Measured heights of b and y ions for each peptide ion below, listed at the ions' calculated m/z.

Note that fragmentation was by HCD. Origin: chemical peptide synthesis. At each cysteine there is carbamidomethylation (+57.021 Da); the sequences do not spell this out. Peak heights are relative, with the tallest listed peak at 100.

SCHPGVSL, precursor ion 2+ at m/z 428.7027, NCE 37
- [110.071,100] imm. H
- [132.102,99] y1
- [219.134,78] y2
- [248.070,8] b2
- [270.105,6] b5^2
- [385.129,81] b3
- [472.277,7] y5
- [482.182,4] b4
- [539.203,32] b5
- [638.271,23] b6
- [725.304,7] b7

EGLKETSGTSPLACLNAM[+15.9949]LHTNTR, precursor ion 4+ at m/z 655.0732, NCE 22
- [175.119,1] y1
- [187.071,1] b2
- [300.155,1] b3
- [390.210,1] y3
- [444.721,1] y7^2
- [449.548,3] y11^3
- [452.225,4] b9^2
- [473.227,6] y12^3
- [480.240,1] y8^2
- [491.257,2] y4
- [495.741,6] b10^2
- [537.261,7] y9^2
- [543.273,100] y14^3
- [544.267,17] b11^2
- [557.293,1] b5
- [572.284,21] y15^3
- [593.803,8] y10^2
- [600.809,6] b12^2
- [605.966,1] y16^3
- [628.316,4] y5
- [636.328,6] b13^2
- [658.341,1] b6
- [673.819,31] y11^2
- [687.667,1] y19^3
- [709.337,35] y12^2
- [716.343,1] b14^2
- [730.681,1] y20^3
- [741.400,1] y6
- [745.373,2] b7
- [765.879,12] y13^2
- [773.379,2] y21^3
- [802.394,3] b8
- [814.406,49] y14^2
- [857.922,5] y15^2
- [903.442,6] b9
- [990.474,15] b10
- [1200.611,1] b12

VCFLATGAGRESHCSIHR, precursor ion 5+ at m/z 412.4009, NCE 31
- [156.593,2] y2^2
- [175.119,71] y1
- [213.135,2] y3^2
- [260.106,75] b2
- [312.178,29] y2
- [336.666,16] y5^2
- [405.195,10] y6^2
- [407.175,63] b3
- [413.532,5] y10^3
- [425.262,24] y3
- [437.211,11] y11^3
- [448.711,7] y7^2
- [456.218,58] y12^3
- [489.901,33] y13^3
- [512.294,75] y4
- [513.233,2] y8^2
- [513.580,8] y14^3
- [520.259,14] b4
- [591.283,8] y9^2
- [591.296,8] b5
- [619.794,29] y10^2
- [655.313,31] y11^2
- [672.325,77] y5
- [683.823,100] y12^2
- [734.347,42] y13^2
- [769.866,23] y14^2
- [809.384,5] y6
- [896.416,5] y7
- [1025.458,2] y8